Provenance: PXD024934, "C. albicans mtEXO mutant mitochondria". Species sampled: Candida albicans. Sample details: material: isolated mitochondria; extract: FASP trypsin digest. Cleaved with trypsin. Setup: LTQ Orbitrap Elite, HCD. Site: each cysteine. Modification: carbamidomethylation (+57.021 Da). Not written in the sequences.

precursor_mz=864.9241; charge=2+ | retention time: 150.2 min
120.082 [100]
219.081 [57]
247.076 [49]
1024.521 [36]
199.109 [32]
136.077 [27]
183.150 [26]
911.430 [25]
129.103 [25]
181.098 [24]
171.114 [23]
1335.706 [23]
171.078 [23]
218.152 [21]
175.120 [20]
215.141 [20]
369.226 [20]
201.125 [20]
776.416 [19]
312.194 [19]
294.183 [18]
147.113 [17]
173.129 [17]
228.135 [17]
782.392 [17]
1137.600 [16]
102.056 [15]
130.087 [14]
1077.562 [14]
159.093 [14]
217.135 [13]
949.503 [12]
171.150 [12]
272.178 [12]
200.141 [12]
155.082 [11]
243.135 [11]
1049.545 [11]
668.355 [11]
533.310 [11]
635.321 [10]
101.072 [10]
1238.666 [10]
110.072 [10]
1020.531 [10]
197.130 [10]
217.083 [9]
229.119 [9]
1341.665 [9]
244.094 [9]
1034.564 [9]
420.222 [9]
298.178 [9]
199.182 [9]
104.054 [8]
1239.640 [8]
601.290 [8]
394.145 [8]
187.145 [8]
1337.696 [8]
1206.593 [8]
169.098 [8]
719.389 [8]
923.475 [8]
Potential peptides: {"DMFPTIIEFCSAVAK": 0.99}
Chemical formula: C78H121N17O23S2
Monoisotopic mass: 1727.8263 Da
Share of listed intensity explained: 60%
Backbone bonds with an ion: 10 of 14
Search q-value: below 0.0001
Observed mass: 1727.834 Da
Matched peaks:
120.082 [100] immonium F
219.081 [57] a2
247.076 [49] b2
1024.521 [36] y9
199.109 [32] int PT
136.077 [27] none
183.150 [26] none
911.430 [25] y8
129.103 [25] y1-H2O
181.098 [24] int PT-H2O
171.114 [23] int AV
1335.706 [23] y12
171.078 [23] none
218.152 [21] y2
175.120 [20] none
215.141 [20] int TI
369.226 [20] none
201.125 [20] y2-NH3
776.416 [19] none
312.194 [19] int PTI
294.183 [18] int PTI-H2O
147.113 [17] y1
173.129 [17] none
228.135 [17] none
782.392 [17] y7
1137.600 [16] y10
102.056 [15] immonium E
130.087 [14] y1-NH3
1077.562 [14] none
159.093 [14] none
217.135 [13] none
949.503 [12] none
171.150 [12] none
272.178 [12] none
200.141 [12] y2-H2O
155.082 [11] none
243.135 [11] int IE
1049.545 [11] none
668.355 [11] y12²⁺
533.310 [11] none
635.321 [10] y6
101.072 [10] none
1238.666 [10] y11
110.072 [10] none
1020.531 [10] none
197.130 [10] int TI-H2O
217.083 [9] none
229.119 [9] none
1341.665 [9] none
244.094 [9] none
1034.564 [9] none
420.222 [9] none
298.178 [9] none
199.182 [9] none
104.054 [8] immonium M
1239.640 [8] none
601.290 [8] none
394.145 [8] b3
187.145 [8] int TI-CO
1337.696 [8] none
1206.593 [8] none
169.098 [8] none
719.389 [8] none
923.475 [8] none